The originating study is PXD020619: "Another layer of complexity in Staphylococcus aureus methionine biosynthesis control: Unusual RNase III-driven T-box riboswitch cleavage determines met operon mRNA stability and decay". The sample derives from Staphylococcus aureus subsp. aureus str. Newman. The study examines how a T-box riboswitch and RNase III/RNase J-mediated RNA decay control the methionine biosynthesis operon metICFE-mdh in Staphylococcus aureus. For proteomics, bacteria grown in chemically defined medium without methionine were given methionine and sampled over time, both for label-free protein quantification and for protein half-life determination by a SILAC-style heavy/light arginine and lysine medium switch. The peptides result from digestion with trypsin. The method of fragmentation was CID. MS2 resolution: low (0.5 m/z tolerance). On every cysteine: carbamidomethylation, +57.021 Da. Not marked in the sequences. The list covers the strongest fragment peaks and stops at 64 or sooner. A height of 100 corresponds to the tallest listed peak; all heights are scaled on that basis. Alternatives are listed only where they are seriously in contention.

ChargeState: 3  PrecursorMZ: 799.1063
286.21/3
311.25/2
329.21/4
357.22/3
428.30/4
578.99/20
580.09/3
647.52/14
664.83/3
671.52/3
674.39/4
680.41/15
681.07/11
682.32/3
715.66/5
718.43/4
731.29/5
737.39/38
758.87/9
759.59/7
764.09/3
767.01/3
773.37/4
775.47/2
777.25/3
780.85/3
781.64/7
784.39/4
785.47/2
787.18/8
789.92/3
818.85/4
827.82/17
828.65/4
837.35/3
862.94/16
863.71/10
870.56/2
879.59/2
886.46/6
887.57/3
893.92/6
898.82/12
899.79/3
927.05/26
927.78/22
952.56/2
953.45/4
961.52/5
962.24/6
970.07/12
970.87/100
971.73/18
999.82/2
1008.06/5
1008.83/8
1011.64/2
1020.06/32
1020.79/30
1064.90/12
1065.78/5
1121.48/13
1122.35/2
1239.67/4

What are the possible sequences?
ADGLVSGAAHSTGDTVR[Label:13C(6)15N(4)]PALQIIK[Label:13C(6)15N(2)] [0.99]

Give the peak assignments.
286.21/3 ?
311.25/2 ?
329.21/4 ?
357.22/3 b4
428.30/4 ?
578.99/20 y10^2+
580.09/3 ?
647.52/14 y19^3+
664.83/3 y12^2+
671.52/3 ?
674.39/4 ?
680.41/15 y20^3+
681.07/11 ?
682.32/3 ?
715.66/5 y13^2+
718.43/4 ?
731.29/5 ?
737.39/38 y22^3+
758.87/9 y14^2+
759.59/7 ?
764.09/3 ?
767.01/3 ?
773.37/4 ?
775.47/2 ?
777.25/3 ?
780.85/3 ?
781.64/7 ?
784.39/4 ?
785.47/2 ?
787.18/8 ?
789.92/3 ?
818.85/4 ?
827.82/17 y15^2+
828.65/4 ?
837.35/3 ?
862.94/16 y16^2+
863.71/10 ?
870.56/2 ?
879.59/2 ?
886.46/6 ?
887.57/3 ?
893.92/6 ?
898.82/12 y17^2+
899.79/3 ?
927.05/26 y18^2+
927.78/22 ?
952.56/2 ?
953.45/4 ?
961.52/5 ?
962.24/6 ?
970.07/12 ?
970.87/100 y19^2+
971.73/18 ?
999.82/2 ?
1008.06/5 b21^2+
1008.83/8 ?
1011.64/2 ?
1020.06/32 y20^2+
1020.79/30 ?
1064.90/12 b22^2+
1065.78/5 ?
1121.48/13 b23^2+
1122.35/2 ?
1239.67/4 b14

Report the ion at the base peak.
The ion y19^2+ accounts for m/z 970.87: the last 19 residues (SGAAHSTGDTVRPALQIIK), charge 2+.

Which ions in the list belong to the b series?
b4, b14, b21, b22 and b23.

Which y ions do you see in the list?
y10, y12, y13, y14, y15, y16, y17, y18, y19, y20 and y22.